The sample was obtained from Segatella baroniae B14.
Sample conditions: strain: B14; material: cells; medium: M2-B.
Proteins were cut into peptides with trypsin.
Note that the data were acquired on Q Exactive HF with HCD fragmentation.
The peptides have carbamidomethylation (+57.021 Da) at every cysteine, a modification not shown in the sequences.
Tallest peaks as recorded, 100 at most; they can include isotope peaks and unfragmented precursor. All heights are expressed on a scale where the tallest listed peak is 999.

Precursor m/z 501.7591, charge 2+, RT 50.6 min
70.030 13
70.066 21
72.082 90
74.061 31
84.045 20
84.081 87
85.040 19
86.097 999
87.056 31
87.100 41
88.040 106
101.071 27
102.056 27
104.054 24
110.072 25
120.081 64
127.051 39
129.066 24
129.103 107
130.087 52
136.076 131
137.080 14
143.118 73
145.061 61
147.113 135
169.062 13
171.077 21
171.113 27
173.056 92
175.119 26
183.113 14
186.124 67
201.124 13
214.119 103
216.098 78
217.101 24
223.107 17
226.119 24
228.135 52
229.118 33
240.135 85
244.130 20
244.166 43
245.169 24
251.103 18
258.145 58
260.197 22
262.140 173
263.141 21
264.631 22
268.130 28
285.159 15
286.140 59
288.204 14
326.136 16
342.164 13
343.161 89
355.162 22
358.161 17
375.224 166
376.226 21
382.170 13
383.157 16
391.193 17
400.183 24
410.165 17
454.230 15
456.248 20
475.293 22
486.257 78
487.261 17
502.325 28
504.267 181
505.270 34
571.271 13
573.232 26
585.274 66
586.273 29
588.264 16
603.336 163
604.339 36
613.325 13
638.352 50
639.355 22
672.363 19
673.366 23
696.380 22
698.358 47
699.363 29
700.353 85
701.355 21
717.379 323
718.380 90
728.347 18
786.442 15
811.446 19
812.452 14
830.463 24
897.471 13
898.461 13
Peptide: DGLNVELDK (confident)
Molecular formula: C42H71N11O17
Mass error: +0.7 ppm
Backbone bonds with an ion: 7 of 8
Organism: Segatella baroniae
Neutral mass: 1001.504 Da
Order not fixed by the main ion series: D1-G2
Peak labels: [(86.097, "imm L/I"), (717.379, "y6"), (504.267, "y4"), (262.140, "y2"), (375.224, "y3"), (603.336, "y5"), (147.113, "y1"), (129.103, "y1-H2O"), (88.040, "a1"), (214.119, "internal NV"), (173.056, "b2"), (72.082, "imm V"), (718.380, "y6 M+1"), (343.161, "internal NVE"), (84.081, "imm K-NH3"), (700.353, "y6-NH3"), (486.257, "y4-H2O"), (143.118, "internal GL-CO"), (186.124, "internal NV-CO"), (145.061, "a2"), (286.140, "b3"), (258.145, "a3"), (228.135, "internal LN"), (130.087, "y1-NH3"), (87.100, "imm L/I M+1"), (604.339, "y5 M+1"), (505.270, "y4 M+1"), (229.118, "internal VE"), (87.056, "imm N"), (268.130, "b3-H2O"), (171.113, "internal GL"), (102.056, "imm E"), (400.183, "b4"), (830.463, "y7"), (376.226, "y3 M+1"), (701.355, "y6-NH3 M+1"), (263.141, "y2 M+1"), (456.248, "internal LNVE"), (84.045, "imm E-H2O"), (244.130, "y2-H2O"), (487.261, "y4-H2O M+1"), (358.161, "internal ELD"), (383.157, "b4-NH3"), (285.159, "internal GLN"), (201.124, "internal VE-CO"), (382.170, "b4-H2O")]